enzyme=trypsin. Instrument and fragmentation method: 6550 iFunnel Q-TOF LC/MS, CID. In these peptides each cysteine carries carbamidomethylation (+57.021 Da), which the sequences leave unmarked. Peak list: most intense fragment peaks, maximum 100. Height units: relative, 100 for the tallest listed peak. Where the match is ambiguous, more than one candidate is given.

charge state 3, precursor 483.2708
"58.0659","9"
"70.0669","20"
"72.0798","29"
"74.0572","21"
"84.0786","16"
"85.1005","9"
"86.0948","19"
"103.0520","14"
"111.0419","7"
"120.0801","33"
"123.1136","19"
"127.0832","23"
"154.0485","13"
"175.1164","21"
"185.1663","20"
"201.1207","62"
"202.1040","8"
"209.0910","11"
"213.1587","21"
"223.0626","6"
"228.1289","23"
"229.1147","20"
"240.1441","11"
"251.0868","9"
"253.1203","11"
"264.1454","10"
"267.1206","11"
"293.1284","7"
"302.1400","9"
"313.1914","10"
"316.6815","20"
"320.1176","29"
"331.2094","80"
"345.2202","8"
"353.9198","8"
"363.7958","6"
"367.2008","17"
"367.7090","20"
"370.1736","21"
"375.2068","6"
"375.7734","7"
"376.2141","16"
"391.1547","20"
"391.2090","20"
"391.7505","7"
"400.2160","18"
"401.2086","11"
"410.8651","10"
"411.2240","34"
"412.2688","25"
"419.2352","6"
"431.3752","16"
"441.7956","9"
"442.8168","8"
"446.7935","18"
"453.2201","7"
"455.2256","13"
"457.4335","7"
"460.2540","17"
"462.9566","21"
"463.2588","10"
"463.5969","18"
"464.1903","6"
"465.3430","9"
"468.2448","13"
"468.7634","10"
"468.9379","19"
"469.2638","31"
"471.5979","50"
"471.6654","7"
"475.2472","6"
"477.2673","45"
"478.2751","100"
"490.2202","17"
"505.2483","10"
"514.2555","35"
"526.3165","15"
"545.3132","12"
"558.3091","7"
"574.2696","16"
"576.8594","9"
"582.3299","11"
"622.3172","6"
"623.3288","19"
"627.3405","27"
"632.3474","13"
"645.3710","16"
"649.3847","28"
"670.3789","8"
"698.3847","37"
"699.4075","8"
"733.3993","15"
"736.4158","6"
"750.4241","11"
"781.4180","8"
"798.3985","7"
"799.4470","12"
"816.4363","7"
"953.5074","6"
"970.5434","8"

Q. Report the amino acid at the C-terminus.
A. Residue: arginine (R).

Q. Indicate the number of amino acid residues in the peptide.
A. Residues: 12.

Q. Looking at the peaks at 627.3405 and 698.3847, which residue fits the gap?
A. The gap amounts to 71.0442; the matching residue is alanine (A) at residue mass 71.0371.

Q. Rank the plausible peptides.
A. ERVELATK[+43.0058]FGVR
Estimated confidence: highly likely

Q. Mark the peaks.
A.
ion	m/z
y4	478.2751
y3	331.2094
prec-H2O^3	477.2673
b6	698.3847
b4	514.2555
Imm-F	120.0801
Imm-V	72.0798
y5	649.3847
b5	627.3405
y1	175.1164
y5-NH3^2	316.6815
b7-H2O^2	391.2090
Imm-L/I	86.0948
b7^2	400.2160
y6-NH3^2	367.2008
y6-NH3	733.3993
y5-NH3	632.3474
y6	750.4241
b7-H2O	781.4180
b8	970.5434
b8-NH3	953.5074

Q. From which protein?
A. NADP-dependent oxidoreductase domain-containing protein (L484_022319, W9QJ44, Morus notabilis), residues 82 to 93.

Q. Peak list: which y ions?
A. y1, y3, y4, y5 and y6.

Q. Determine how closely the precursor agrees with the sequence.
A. The error is -2.6 ppm relative to the theoretical m/z of 483.2720.